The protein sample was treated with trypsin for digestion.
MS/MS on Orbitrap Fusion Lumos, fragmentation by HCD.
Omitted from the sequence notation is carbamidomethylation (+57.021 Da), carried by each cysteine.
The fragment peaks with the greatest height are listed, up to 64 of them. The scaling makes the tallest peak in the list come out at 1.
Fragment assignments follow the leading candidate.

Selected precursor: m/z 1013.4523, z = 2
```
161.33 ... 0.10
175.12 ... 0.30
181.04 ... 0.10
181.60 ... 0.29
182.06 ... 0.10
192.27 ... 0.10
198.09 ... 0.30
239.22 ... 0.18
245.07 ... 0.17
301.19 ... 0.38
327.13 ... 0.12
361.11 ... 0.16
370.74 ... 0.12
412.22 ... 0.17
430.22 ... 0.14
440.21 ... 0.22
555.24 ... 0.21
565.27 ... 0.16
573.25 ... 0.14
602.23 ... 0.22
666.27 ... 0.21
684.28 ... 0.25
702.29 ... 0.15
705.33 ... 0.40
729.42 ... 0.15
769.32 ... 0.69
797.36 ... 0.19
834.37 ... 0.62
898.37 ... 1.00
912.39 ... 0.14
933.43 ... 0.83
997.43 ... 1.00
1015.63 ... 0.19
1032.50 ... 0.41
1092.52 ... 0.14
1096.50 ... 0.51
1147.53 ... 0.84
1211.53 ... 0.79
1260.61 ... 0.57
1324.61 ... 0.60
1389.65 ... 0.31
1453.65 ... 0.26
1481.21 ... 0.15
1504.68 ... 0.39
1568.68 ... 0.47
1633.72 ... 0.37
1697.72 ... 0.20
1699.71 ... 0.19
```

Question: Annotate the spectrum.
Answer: 997.43 [y8]; 898.37 [y7]; 1147.53 [y10-CH4SO]; 933.43 [y8-CH4SO]; 1211.53 [y10]; 769.32 [y6]; 834.37 [y7-CH4SO]; 1324.61 [y11]; 1260.61 [y11-CH4SO]; 1096.50 [y9]; 1568.68 [y13]; 1032.50 [y9-CH4SO]; 705.33 [y6-CH4SO]; 1504.68 [y13-CH4SO]; 1633.72 [y14-CH4SO]; 1389.65 [y12-CH4SO]; 175.12 [y1]; 198.09 [b3-H2O]; 1453.65 [y12]; 684.28 [b7-H2O]; 440.21 [b5-H2O]; 555.24 [b6-H2O]; 1697.72 [y14]; 797.36 [b8-H2O]; 245.07 [internal-ED]; 565.27 [y4]; 702.29 [b7]; 573.25 [b6]; 912.39 [b9-H2O]

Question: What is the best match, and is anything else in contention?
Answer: GTGLEDELDVVEGM[+15.9949]QFDR, probability 0.99